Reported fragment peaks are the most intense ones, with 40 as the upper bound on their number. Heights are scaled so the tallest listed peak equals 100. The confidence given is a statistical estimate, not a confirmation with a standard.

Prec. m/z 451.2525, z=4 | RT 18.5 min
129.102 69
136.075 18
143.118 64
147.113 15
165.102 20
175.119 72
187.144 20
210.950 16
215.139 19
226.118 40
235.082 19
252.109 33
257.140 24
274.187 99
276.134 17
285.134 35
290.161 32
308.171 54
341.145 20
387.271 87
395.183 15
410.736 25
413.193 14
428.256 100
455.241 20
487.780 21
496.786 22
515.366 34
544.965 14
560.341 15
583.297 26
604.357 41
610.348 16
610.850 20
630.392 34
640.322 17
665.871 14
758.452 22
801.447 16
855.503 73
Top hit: GLHFQINHPQDKLVR (almost certain)
Calculated monoisotopic mass: 1800.9747 Da
Cleavages seen: 11 of 14
Protein match: dTDP-4-dehydrorhamnose 3,5-epimerase (rfbC, C7G9J8)
Organism: Roseburia intestinalis
Order not fixed by the main ion series: G1-H3, I6-N7
Annotation: 143.118 (a2), 175.119 (y1), 226.118 (int(PQ)), 252.109 (int(NH)), 257.140 (int(HF-CO)), 274.187 (y2), 276.134 (int(FQ)), 285.134 (int(HF)), 290.161 (b3-H2O), 308.171 (b3), 341.145 (int(PQD)), 387.271 (y3), 413.193 (int(HFQ)), 428.256 (y7++), 455.241 (b4), 487.780 (y8-H2O++), 496.786 (y8++), 515.366 (y4), 583.297 (b5), 610.348 (y10++), 610.850 (y10++ 13C), 630.392 (y5), 758.452 (y6), 855.503 (y7)

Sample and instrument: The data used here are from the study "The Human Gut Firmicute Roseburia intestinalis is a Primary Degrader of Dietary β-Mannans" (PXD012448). The sample comes from Roseburia intestinalis L1-82. Mid-exponential cultures; bead-beating lysis, TCA precipitation, SDS-PAGE cut into five slices, in-gel tryptic digestion, C18 ZipTip desalting; nanoLC-MS/MS on Q Exactive; MaxQuant label-free quantification. Digestion: trypsin. The measurements used Q Exactive as the mass spectrometer and HCD for fragmentation.